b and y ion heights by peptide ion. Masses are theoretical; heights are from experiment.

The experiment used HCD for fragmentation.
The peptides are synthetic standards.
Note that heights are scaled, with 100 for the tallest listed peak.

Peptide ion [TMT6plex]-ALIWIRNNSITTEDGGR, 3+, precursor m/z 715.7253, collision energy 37
175.119|30.0 "y1"
232.140|2.0 "y2"
289.162|100.0 "y3"
301.207|18.0 "b1"
404.189|16.0 "y4"
414.291|19.0 "b2"
491.824|4.0 "b6^2"
527.375|27.0 "b3"
533.231|4.0 "y5"
605.867|6.0 "b8^2"
634.279|6.0 "y6"
649.383|15.0 "b9^2"
660.319|3.0 "y12^2"
705.925|10.0 "b10^2"
713.455|22.0 "b4"
735.327|13.0 "y7"
756.448|8.0 "b11^2"
806.972|4.0 "b12^2"
809.900|5.0 "y14^2"
826.539|7.0 "b5"
848.411|5.0 "y8"
866.442|6.0 "y15^2"
871.494|11.0 "b13^2"
922.984|5.0 "y16^2"
929.007|23.0 "b14^2"
935.443|4.0 "y9"
986.029|6.0 "b16^2"
1049.486|3.0 "y10"
1163.529|5.0 "y11"

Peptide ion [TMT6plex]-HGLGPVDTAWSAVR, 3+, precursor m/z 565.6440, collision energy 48
175.119|36.0 "y1"
184.118|16.0 "b1^2"
212.629|8.0 "b2^2"
269.171|5.0 "b3^2"
274.187|6.0 "y2"
297.682|21.0 "b4^2"
345.224|8.0 "y3"
346.208|5.0 "b5^2"
367.229|32.0 "b1"
424.251|73.0 "b2"
432.257|27.0 "y4"
453.256|2.0 "b7^2"
537.335|42.0 "b3"
594.356|100.0 "b4"
618.336|22.0 "y5"
689.373|11.0 "y6"
691.409|1.0 "b5"
790.421|12.0 "y7"
905.448|9.0 "y8"
1004.516|3.0 "y9"

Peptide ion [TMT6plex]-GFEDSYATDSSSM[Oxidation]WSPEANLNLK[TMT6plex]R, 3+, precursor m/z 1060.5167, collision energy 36
175.119|39.2 "y1"
287.192|11.8 "b1"
323.234|3.9 "y3^2"
380.256|5.9 "y4^2"
434.260|13.7 "b2"
436.798|5.9 "y5^2"
493.819|3.9 "y6^2"
529.338|29.4 "y7^2"
532.377|9.8 "y2"
563.303|19.6 "b3"
642.385|70.6 "y9^2"
645.461|5.9 "y3"
678.330|90.2 "b4"
685.901|25.5 "y10^2"
759.504|13.7 "y4"
765.362|47.1 "b5"
778.941|17.7 "y11^2"
872.588|9.8 "y5"
928.425|60.8 "b6"
999.462|54.9 "b7"
1040.520|66.7 "y16^2"
1057.668|21.6 "y7"
1100.510|19.6 "b8"
1186.711|9.8 "y8"
1215.537|52.9 "b9"
1283.763|100.0 "y9"
1302.569|13.7 "b10"
1370.795|45.1 "y10"
1389.601|9.8 "b11"
1476.633|9.8 "b12"
1556.875|11.8 "y11"

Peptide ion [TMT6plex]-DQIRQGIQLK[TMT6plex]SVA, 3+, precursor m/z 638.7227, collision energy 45
189.123|2.0 "y2"
345.197|100.0 "b1"
371.724|14.0 "b4^2"
435.753|3.0 "b5^2"
464.264|7.0 "b6^2"
473.256|60.0 "b2"
520.806|7.0 "b7^2"
584.835|27.0 "b8^2"
586.340|29.0 "b3"
633.413|18.0 "y4"
641.377|11.0 "b9^2"
742.441|12.0 "b4"
746.497|8.0 "y5"
785.486|13.0 "y12^2"
870.500|5.0 "b5"
874.556|7.0 "y6"
1040.605|4.0 "b7"
1044.661|4.0 "y8"
1168.664|4.0 "b8"
1281.748|5.0 "b9"

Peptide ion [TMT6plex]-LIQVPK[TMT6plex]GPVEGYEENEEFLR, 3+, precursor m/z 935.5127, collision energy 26
175.119|44.4 "y1"
343.254|72.2 "b1"
435.271|23.3 "y3"
456.338|48.9 "b2"
564.314|25.6 "y4"
569.392|61.1 "b6^2"
584.397|40.0 "b3"
597.902|36.7 "b7^2"
683.465|85.5 "b4"
695.963|38.9 "b9^2"
760.484|100.0 "b10^2"
788.995|16.7 "b11^2"
807.400|21.1 "y6"
870.527|25.6 "b12^2"
999.569|23.3 "b14^2"
1061.536|97.8 "y16^2"
1111.071|17.8 "y17^2"
1121.112|23.3 "b16^2"
1175.100|17.8 "y18^2"
1185.633|22.2 "b17^2"
1285.570|23.3 "y10"
1315.710|10.0 "b19^2"
1414.612|10.0 "y11"

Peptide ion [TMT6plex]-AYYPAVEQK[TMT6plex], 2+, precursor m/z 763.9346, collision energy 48
301.207|100.0 "b1"
376.276|13.0 "y1"
464.271|52.0 "b2"
504.334|10.0 "y2"
627.334|19.0 "b3"
633.377|6.0 "y3"
724.387|3.0 "b4"
732.445|2.0 "y4"
795.424|4.0 "b5"
803.482|1.0 "y5"
900.535|3.0 "y6"

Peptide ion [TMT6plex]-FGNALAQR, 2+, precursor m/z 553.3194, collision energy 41
175.119|51.0 "y1"
303.178|6.0 "y2"
374.215|7.0 "y3"
377.239|12.0 "b1"
434.260|9.0 "b2"
487.299|7.0 "y4"
548.303|66.0 "b3"
558.336|7.0 "y5"
619.340|100.0 "b4"
672.379|4.0 "y6"
729.400|23.0 "y7"
732.424|41.0 "b5"
803.461|18.0 "b6"

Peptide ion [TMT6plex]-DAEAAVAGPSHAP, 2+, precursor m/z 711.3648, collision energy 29
187.108|2.0 "y2"
324.167|5.0 "y3"
345.197|2.0 "b1"
508.251|2.0 "y5"
545.277|3.0 "b3"
565.273|3.0 "y6"
616.314|3.0 "b4"
618.315|68.0 "b11^2"
636.310|3.0 "y7"
653.833|100.0 "b12^2"
687.351|9.0 "b5"
786.419|13.0 "b6"
857.457|13.0 "b7"
914.478|12.0 "b8"
1098.563|11.0 "b10"

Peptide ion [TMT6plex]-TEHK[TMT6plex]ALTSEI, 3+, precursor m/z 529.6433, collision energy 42
132.102|24.0 "y1"
261.145|1.4 "y2"
299.163|100.0 "b3^2"
331.218|11.3 "b1"
460.260|73.2 "b2"
477.792|81.7 "b4^2"
513.311|91.5 "b5^2"
569.853|36.6 "b6^2"
597.319|9.9 "b3"
620.377|14.1 "b7^2"
633.345|4.2 "y6"
663.893|8.5 "b8^2"
728.414|5.6 "b9^2"

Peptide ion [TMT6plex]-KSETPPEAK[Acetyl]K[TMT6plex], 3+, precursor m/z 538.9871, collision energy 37
273.694|4.0 "y2^2"
309.213|2.0 "y3^2"
338.197|2.0 "b4^2"
376.276|31.0 "y1"
386.724|2.0 "b5^2"
422.260|38.0 "y5^2"
435.250|1.0 "b6^2"
445.297|9.0 "b2"
470.787|100.0 "y6^2"
546.381|15.0 "y2"
574.340|28.0 "b3"
617.418|24.0 "y3"
675.387|46.0 "b4"
746.461|12.0 "y4"
843.514|35.0 "y5"
940.567|4.0 "y6"

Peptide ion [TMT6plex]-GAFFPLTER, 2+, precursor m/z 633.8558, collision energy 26
175.119|100.0 "y1"
287.192|10.0 "b1"
358.229|21.0 "b2"
405.209|4.0 "y3"
505.297|22.0 "b3"
615.346|24.0 "y5"
652.366|77.0 "b4"
762.414|14.0 "y6"
862.502|29.0 "b6"
909.483|14.0 "y7"
980.520|9.0 "y8"
1092.593|56.0 "b8"